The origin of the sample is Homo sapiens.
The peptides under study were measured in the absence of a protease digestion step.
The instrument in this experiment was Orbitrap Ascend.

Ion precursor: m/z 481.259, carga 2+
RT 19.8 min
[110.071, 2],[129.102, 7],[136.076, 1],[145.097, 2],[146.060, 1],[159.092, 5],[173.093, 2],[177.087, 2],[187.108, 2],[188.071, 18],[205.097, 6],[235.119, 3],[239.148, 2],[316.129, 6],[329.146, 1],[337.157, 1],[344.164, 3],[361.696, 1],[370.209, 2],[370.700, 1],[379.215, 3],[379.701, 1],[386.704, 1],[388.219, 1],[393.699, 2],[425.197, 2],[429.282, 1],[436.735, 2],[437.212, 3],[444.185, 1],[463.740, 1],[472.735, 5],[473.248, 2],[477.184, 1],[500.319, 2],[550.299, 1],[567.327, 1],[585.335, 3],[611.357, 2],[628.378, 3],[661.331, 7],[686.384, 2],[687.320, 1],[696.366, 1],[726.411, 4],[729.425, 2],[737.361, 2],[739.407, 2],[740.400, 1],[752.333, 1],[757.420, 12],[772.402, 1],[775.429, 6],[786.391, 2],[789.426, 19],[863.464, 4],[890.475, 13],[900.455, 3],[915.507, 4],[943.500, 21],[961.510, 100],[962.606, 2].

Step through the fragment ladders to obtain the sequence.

Given a precursor m/z of 481.259 and a charge of 2+, the neutral mass equals 960.503 Da.

From a start of water plus a proton (19.018), the y ions read from the C-terminal end:
y1 205.097: +186.079 = W
y ion 661.331: +456.234 = a gap of unknown composition
y ion 789.426: +128.095 = K
y ion 890.475: +101.049 = T
From the final y ion to the full peptide (MH+): 71.04 = A

Take a proton (1.007) as the start and read the b series from the N-terminus:
b2 173.093: +172.086 = a mass that would fit A + T
b4 429.282: +256.189 = perhaps K + K
b5 500.319: +71.037 = A
b6 628.378: +128.059 = Q
b7 757.420: +129.042 = E
MH+ minus water minus the last b ion: 186.08 = W

Joining the ladders at b 429.282 and y 661.331: 128.09 = K

For the matched peptide, ATKKAQEW, the calculated mass is 960.503 Da.

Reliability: 99%
Fragment ions:
- 145.097: a2
- 159.092: imm. W
- 173.093: b2
- 205.097: y1
- 316.129: y2-H2O
- 329.146: int(AQE)
- 370.209: b7-H2O^2
- 370.700: b7-NH3^2
- 379.215: b7^2
- 386.704: y6-NH3^2
- 429.282: b4
- 436.735: y7-H2O^2
- 444.185: y3-H2O
- 500.319: b5
- 611.357: b6-NH3
- 628.378: b6
- 661.331: y5
- 729.425: a7
- 739.407: b7-H2O
- 740.400: b7-NH3
- 757.420: b7
- 772.402: y6-NH3
- 789.426: y6
- 890.475: y7
- 961.510: precursor